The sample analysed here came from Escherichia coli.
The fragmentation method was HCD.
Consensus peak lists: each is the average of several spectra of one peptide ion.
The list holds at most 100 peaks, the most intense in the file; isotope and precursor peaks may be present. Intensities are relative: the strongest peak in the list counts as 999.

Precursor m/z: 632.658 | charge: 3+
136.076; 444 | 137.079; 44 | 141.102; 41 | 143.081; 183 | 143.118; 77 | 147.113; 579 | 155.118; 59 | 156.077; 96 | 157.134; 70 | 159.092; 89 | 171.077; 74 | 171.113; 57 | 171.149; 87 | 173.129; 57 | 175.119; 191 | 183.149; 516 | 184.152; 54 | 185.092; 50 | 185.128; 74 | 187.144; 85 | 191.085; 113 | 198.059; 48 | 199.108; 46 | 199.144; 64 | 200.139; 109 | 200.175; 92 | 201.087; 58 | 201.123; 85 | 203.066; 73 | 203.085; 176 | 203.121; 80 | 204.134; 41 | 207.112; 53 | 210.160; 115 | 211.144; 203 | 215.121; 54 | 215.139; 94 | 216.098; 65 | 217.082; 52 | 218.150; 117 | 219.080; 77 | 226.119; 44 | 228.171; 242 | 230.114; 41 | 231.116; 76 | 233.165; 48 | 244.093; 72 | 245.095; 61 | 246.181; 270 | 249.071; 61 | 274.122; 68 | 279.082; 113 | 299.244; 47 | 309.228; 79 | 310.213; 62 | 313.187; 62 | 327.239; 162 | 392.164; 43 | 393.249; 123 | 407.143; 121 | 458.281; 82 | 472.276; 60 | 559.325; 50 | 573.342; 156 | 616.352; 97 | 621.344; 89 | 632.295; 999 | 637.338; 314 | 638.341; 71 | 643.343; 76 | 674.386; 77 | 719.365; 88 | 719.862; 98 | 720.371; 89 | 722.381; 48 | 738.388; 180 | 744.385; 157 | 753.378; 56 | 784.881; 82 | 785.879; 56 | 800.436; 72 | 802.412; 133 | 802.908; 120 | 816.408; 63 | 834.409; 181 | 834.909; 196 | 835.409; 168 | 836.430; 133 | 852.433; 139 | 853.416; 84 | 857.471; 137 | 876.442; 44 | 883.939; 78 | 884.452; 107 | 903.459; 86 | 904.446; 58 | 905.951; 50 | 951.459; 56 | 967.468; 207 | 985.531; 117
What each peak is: 147.113 -> y1, 246.181 -> y2, 393.249 -> y3, 637.338 -> y5, 738.388 -> y6, 853.416 -> y7, 719.862 -> y13^2, 884.452 -> y16^2, 228.171 -> b2, 327.239 -> b3, 458.281 -> b4, 559.325 -> b5, 616.352 -> b6, 800.436 -> b8, 573.342 -> y5-CH4SO, 674.386 -> y6-CH4SO, 904.446 -> y8-CH4SO, 852.433 -> y16-CH4SO^2, 210.160 -> b2-H2O, 211.144 -> b2-NH3, 309.228 -> b3-H2O, 310.213 -> b3-NH3, 155.118 -> b3-H2O^2, 200.175 -> a2, 299.244 -> a3, 313.187 -> int. PSK, 392.164 -> int. PM(+15.99)F, 638.341 -> y5 13C, 720.371 -> y13^2 13C
Putative peptide: KVVMTGPSKDN(+0.98)TPM(+15.99)FVK
Confidence: 99%
PTMs: deamidation on N11 and oxidation on M14
Molecular formula: C83H138N20O26S2
Calculated mass: 1894.9533 Da
Intensity explained: 33%
Bonds covered: 13 of 16
Species: Escherichia coli